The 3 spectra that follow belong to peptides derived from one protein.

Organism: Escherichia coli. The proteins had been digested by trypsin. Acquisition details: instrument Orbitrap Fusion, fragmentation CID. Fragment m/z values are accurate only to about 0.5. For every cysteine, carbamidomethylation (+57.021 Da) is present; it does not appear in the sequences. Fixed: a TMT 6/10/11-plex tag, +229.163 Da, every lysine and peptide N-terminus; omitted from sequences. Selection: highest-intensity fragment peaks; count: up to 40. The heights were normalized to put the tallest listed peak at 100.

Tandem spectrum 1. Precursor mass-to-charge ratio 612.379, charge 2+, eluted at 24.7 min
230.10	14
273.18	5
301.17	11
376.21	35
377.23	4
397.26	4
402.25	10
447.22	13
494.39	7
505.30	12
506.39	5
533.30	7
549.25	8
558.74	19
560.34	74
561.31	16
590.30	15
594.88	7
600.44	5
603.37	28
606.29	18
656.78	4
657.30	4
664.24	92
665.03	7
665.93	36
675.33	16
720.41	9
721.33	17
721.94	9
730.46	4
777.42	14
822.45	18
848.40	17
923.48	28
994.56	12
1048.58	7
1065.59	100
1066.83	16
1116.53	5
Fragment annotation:
- y1 +K, 376.21
- y2 +A, 447.22
- y3 +L, 560.34
- y4 +D, 675.33
- y5 +F, 822.45
- y6 +T, 923.48
- b1 +A, 301.17
- b2 +T, 402.25
- b3 +F, 549.25
- b4 +D, 664.24
- b5 +L, 777.42
- b6 +A, 848.40
- y4-18, 657.30
- a1, 273.18
- precursor-18^2+, 603.37
- y1 isotope, 377.23
- y3 isotope, 561.31
Top hit: ATFDLAK (99%)

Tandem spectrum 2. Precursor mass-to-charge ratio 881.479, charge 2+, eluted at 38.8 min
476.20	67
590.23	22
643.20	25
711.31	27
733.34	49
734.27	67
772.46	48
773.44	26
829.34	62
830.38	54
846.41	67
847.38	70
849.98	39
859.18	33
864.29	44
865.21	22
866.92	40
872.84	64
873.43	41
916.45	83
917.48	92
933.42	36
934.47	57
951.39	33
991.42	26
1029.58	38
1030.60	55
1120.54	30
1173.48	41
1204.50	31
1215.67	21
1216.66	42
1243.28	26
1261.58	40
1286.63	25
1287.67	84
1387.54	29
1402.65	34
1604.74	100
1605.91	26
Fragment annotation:
- y5, 772.46
- y6 +G, 829.34
- y7 +S, 916.45
- y8 +L, 1029.58
- y9 +W, 1215.67
- y10 +A, 1286.63
- b2 +MD, 476.20
- b4 +AW, 733.34
- b5 +L, 846.41
- b6 +S, 933.42
- precursor-17^2+, 873.43
- y5 isotope, 773.44
Top hit: MDAWLSGPNANK (99%)

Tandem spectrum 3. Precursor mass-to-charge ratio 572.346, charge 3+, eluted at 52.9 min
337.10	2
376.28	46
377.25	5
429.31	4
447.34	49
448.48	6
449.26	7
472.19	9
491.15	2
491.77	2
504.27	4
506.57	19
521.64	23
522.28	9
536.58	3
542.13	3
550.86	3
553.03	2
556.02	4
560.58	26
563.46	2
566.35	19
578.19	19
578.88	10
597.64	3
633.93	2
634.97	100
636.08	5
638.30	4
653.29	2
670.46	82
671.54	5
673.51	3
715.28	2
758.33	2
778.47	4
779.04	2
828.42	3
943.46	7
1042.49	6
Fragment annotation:
- y1 +K, 376.28
- y2 +A, 447.34
- y3 +L, 560.58
- y4 +L, 673.51
- b4, 715.28
- b5 +I, 828.42
- b6 +D, 943.46
- b7 +V, 1042.49
- b7^2+, 521.64
- b8^2+ +L, 578.19
- b9^2+ +L, 634.97
- b10^2+ +A, 670.46
- y2-18, 429.31
- b2 or b6^2+, 472.19
- precursor-18^3+, 566.35
- y1 isotope, 377.25
- y2 isotope, 448.48
Top hit: QNDQIDVLLAK (99%)

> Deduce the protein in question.
D-galactose/methyl-galactoside binding periplasmic protein MglB (mglB, P0AEE5).

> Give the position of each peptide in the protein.
QNDQIDVLLAK (71-81), MDAWLSGPNANK (215-226), ATFDLAK (287-293).

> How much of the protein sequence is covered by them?
9% of the sequence (30 out of 332 residues).